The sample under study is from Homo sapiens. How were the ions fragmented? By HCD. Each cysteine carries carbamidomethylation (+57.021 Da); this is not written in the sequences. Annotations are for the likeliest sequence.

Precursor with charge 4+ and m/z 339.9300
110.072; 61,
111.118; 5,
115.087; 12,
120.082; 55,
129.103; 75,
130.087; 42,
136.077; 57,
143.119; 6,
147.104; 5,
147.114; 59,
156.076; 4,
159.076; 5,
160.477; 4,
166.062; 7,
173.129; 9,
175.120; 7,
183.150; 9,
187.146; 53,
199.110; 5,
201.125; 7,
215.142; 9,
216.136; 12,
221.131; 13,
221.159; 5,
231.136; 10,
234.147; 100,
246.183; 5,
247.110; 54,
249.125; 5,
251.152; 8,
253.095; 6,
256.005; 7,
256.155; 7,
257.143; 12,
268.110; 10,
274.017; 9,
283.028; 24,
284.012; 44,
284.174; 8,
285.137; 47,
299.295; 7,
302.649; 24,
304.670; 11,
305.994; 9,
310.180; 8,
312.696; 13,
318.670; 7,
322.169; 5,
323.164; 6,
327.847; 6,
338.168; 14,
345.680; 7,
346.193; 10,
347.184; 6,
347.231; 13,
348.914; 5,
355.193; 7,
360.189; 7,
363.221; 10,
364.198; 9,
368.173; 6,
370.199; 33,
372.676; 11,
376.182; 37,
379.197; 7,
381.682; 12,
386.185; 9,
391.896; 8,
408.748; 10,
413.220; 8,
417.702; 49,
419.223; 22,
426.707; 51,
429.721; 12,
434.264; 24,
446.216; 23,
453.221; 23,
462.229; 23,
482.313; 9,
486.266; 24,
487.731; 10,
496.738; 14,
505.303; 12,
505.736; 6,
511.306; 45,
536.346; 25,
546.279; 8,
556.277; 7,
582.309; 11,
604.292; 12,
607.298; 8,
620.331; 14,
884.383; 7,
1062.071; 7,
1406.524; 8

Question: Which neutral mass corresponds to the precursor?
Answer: M = (m/z − 1.00728) × 4 = 1355.691 Da.

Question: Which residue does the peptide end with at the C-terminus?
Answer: K, that is, lysine.

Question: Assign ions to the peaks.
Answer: imm(H) = 110.072, imm(F) = 120.082, y1-H2O = 129.103, y1-NH3 = 130.087, y1 = 147.114, internal AS = 159.076, internal SL-CO = 173.129, internal LT-CO = 187.146, internal SL = 201.125, internal LT = 215.142, y2-H2O = 216.136, a2 = 221.131, y2 = 234.147, b2 = 249.125, internal HL = 251.152, internal HD = 253.095, internal FH-CO = 257.143, internal FH = 285.137, y3 = 347.231, b6-H2O++ = 360.189, b3-H2O = 368.173, y10+++ = 370.199, y7++ = 379.197, b3 = 386.185, b7-H2O++ = 417.702, y11+++ = 419.223, b7++ = 426.707, y8++ = 429.721, y4 = 434.264, b8-H2O++ = 453.221, b8++ = 462.229, y9++ = 486.266, b9-H2O++ = 496.738, y5 = 505.303, b9++ = 505.736, y10-NH3++ = 546.279, b5-H2O = 582.309, y6 = 620.331

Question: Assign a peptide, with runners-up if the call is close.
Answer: TFHLTHDASLSK
Chance of being right: 0.99

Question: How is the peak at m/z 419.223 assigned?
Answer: m/z 419.223 is y11+++: the last 11 residues (FHLTHDASLSK), charge 3+.

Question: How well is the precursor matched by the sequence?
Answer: The computed m/z is 339.9281; the error is therefore +5.5 ppm.

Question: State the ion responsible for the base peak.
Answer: The identity of the m/z 234.147 peak is y2: the last 2 residues (SK), charge 1+.

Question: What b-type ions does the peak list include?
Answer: b2, b3, b7, b8 and b9.